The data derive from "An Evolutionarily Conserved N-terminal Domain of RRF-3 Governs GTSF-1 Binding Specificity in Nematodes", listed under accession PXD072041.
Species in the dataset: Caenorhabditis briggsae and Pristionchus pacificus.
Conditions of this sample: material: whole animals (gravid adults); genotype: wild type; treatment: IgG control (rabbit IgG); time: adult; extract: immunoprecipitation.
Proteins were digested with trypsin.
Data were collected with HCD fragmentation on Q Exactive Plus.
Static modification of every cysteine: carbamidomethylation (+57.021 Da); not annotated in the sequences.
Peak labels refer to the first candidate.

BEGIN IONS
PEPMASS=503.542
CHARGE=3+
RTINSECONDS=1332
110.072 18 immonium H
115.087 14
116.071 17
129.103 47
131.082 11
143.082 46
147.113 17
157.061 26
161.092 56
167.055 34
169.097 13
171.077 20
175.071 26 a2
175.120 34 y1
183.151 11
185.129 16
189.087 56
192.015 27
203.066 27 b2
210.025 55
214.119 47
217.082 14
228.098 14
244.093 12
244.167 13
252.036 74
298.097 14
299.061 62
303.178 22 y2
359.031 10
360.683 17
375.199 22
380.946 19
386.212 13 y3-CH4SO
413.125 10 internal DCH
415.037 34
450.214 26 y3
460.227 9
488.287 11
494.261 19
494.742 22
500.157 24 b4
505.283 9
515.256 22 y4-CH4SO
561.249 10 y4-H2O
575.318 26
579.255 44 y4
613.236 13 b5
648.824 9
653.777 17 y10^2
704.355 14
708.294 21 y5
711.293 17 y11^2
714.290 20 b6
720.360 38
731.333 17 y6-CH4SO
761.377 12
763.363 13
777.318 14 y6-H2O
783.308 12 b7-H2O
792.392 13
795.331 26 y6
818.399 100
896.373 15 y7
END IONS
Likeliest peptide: SDCHLTSEEM[+15.9949]QR
Probability correct: 99%
Could also be: none close
Mods: oxidation on M10
Formula: C57H93N19O25S2
Theoretical neutral mass: 1507.6031 Da
Explained intensity: 29%
Bond coverage: 10 of 11
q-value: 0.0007
Organism: Pristionchus pacificus
Order taken from the database: C3-H4
Probable second peptide in the scan: STGGESIAER (2+, m/z 503.74): b2 at 189.087, y3 at 375.199, y5 at 575.318, y6 at 704.355, y7 at 761.377, y8 at 818.399